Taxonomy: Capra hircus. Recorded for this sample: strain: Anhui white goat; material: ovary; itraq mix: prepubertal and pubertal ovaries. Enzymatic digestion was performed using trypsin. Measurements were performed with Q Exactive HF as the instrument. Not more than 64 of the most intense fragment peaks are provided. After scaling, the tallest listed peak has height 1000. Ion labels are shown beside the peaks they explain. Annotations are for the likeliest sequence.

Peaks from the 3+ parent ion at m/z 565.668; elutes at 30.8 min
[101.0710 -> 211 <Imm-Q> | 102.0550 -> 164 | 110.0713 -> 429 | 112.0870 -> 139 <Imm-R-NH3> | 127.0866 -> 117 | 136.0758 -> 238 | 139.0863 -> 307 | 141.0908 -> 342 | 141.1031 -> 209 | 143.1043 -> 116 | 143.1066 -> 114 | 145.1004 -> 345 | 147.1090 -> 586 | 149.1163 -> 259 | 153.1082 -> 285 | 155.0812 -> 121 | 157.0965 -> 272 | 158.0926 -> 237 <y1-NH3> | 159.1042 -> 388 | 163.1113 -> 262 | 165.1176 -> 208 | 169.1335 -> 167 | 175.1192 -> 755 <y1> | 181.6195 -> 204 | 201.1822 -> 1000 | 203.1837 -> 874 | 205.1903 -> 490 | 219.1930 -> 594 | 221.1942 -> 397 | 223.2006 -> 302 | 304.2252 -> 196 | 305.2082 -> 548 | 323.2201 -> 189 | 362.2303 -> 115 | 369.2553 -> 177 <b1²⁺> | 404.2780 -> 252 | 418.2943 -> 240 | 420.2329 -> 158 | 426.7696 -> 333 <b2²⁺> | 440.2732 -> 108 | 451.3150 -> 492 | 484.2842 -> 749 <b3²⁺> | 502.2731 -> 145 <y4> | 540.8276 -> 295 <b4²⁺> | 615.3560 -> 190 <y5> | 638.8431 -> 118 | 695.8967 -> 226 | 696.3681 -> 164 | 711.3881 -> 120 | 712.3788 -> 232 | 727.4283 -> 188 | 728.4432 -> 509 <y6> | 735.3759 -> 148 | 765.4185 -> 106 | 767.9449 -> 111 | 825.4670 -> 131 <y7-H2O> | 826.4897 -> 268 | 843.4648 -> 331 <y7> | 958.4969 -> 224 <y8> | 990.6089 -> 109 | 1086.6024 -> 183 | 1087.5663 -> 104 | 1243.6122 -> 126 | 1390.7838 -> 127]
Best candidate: (itraq8)-K(itraq8)DDLLQQAR
Reliability: 99%
Close rivals: nothing close
PTMs: an iTRAQ 8-plex tag on the N-terminus and an iTRAQ 8-plex tag on K1
Intensity explained: 25%
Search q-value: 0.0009
Precursor neutral mass: 1693.982 Da